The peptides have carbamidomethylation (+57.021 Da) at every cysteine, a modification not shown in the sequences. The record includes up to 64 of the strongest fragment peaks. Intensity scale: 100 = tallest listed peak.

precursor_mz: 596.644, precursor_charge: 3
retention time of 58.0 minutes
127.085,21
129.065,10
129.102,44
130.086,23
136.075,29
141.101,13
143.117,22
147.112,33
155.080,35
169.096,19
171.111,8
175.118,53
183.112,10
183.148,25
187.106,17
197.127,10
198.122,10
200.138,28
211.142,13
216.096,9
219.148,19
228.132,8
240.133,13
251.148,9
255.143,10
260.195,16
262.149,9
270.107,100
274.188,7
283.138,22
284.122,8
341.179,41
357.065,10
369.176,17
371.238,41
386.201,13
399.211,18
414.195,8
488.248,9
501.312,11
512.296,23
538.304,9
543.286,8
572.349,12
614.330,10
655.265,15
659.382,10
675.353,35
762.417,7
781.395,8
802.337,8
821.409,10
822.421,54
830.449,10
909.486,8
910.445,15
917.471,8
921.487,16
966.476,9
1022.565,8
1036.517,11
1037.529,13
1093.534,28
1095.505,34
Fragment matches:
y1 +R 175.118
y2 +V 274.188
y4 +NL 501.312
y5 +A 572.349
y6 +S 659.382
y8 +GN 830.449
y9 +S 917.471
b2 +AG 129.065
b5 +DGL 414.195
a3 216.096
a5 386.201
Interpretation: AGDGLIGVSTSGNSANLVR 90%
Modified residues: none | Chemical formula: C73H126N24O28 | Intensity explained: 13% | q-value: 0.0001 | Taxon: Nitrospira moscoviensis

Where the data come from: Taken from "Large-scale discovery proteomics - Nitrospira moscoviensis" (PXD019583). organism=Nitrospira moscoviensis. Recorded for this sample: run type: fraction series; strain: M-1; genome: NZ_CP011801.1; material: cells; medium: NOB mineral salts medium with nitrite; setting: membrane bioreactor, steady state; extract: soluble protein fraction, high pH reversed-phase fractionated; fraction: high pH fraction 4. Enzymatic digestion was performed using trypsin. For these measurements the instrument was Q Exactive.